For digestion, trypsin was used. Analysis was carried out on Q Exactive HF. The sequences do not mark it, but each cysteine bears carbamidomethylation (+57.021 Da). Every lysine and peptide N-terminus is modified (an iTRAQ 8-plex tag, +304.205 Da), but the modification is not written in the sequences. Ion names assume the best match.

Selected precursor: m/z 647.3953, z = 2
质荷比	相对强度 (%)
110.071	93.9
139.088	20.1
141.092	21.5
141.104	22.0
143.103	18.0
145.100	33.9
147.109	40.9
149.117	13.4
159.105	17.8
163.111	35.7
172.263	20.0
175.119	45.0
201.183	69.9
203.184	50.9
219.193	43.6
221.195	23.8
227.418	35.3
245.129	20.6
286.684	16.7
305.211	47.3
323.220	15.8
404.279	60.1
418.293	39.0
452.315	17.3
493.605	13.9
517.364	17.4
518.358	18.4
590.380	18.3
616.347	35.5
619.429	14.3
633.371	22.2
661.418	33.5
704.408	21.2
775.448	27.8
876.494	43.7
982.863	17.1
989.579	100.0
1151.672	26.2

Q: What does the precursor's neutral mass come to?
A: 1292.776 Da, calculated as (m/z − 1.00728) × 2.

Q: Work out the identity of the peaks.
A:
y1	175.119
cleaved tag	305.211
b1	418.293
b3	590.380
y5-17	616.347
y5	633.371
b4	661.418
y6	704.408
y7	775.448
y8	876.494

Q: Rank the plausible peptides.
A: LTAAPFITR, confident